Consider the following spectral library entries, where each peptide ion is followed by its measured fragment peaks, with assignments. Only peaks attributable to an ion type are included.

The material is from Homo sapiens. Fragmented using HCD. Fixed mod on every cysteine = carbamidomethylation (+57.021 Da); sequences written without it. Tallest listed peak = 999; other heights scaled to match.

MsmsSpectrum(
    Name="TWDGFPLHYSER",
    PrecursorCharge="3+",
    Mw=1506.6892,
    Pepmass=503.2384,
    peaks=[(110.072, 436, "H immonium"), (120.081, 871, "F immonium"), (136.076, 136, "Y immonium"), (159.092, 192, "W immonium"), (175.119, 269, "y1"), (183.150, 255, "int PL-CO"), (211.144, 84, "int PL"), (251.150, 153, "int LH"), (260.140, 733, "a2"), (273.135, 67, "int HY-CO"), (288.135, 279, "b2"), (301.130, 114, "int HY"), (320.124, 85, "int DGF"), (346.163, 690, "y5++"), (348.203, 80, "int PLH"), (359.134, 38, "int WDG"), (391.195, 270, "y3"), (402.703, 77, "y6++"), (417.179, 37, "int DGFP"), (442.222, 103, "y7-H2O++"), (451.231, 612, "y7++"), (524.768, 40, "y8++"), (553.274, 35, "y9++"), (554.259, 733, "y4"), (610.792, 149, "y10++"), (691.317, 838, "y5"), (804.402, 309, "y6"), (901.453, 999, "y7")]
)
Probability correct: 99%

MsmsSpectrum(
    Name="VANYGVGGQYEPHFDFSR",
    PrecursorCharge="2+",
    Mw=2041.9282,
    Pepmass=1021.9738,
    peaks=[(110.072, 64, "H immonium"), (120.081, 78, "F immonium"), (129.103, 66, "int GV-CO"), (136.076, 164, "Y immonium"), (143.118, 79, "a2"), (157.098, 28, "int GV"), (171.114, 78, "b2"), (175.119, 136, "y1"), (186.088, 85, "int AN"), (221.094, 67, "int YG"), (235.122, 119, "int PH"), (243.111, 53, "int GGQ"), (250.120, 137, "int NY-CO"), (262.152, 59, "y2"), (278.114, 140, "int NY"), (285.159, 179, "b3"), (320.163, 59, "int YGV"), (335.137, 119, "int NYG"), (349.153, 33, "int ANY"), (409.221, 526, "y3"), (434.205, 31, "int NYGV"), (488.215, 197, "b5-NH3"), (497.215, 27, "int PHFD"), (505.245, 85, "b5"), (506.242, 29, "y4-H2O"), (524.248, 199, "y4"), (587.287, 121, "b6-NH3"), (671.318, 156, "y5"), (808.380, 61, "y6"), (905.430, 999, "y7"), (1016.460, 58, "y8-H2O"), (1034.468, 110, "y8"), (1197.533, 142, "y9"), (1308.575, 32, "y10-NH3"), (1439.642, 227, "y12"), (1595.737, 29, "y14")]
)
Probability correct: 99%